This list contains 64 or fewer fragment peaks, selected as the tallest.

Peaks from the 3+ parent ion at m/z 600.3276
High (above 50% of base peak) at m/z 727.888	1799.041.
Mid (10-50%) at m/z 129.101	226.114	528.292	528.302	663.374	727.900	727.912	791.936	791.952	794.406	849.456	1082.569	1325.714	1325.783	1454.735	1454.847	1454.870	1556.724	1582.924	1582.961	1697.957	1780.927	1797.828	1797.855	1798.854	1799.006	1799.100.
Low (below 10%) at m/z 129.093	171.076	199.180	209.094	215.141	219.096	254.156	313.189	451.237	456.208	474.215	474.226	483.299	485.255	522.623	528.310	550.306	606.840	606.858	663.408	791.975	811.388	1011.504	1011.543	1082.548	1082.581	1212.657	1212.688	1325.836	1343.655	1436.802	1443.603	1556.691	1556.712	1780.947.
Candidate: TDKELIATVRRPAEAE 90%
Modifications: none
Explained intensity: 19%
Bonds covered: 6 of 15
Species: Homo sapiens
Neutral mass: 1797.961 Da
Residues the ladder does not order: I6-E14, A15-E16
Matched peaks: 727.90 = y13²⁺; 663.37 = y12²⁺; 791.95 = y14²⁺; 528.30 = y14³⁺; 849.46 = y15²⁺; 1082.57 = y10-NH3; 606.84 = y11²⁺; 1436.80 = y13-H2O; 474.22 = b4; 1212.66 = y11; 811.39 = y7-NH3; 456.21 = b4-H2O; 219.10 = y2; 1011.50 = y9-NH3

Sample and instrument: Species of origin: Homo sapiens. Recorded for this sample: run type: fraction series; strain: IHW09043; material: HLA-homozygous B lymphoblastoid cells; medium: RPMI with 15% fetal bovine serum and sodium pyruvate; extract: HLA-DQ-bound peptides (SPVL3 antibody affinity eluate); fraction: RP-HPLC fraction 18. The peptides were analyzed without enzymatic digestion. These spectra were measured on TripleTOF 5600.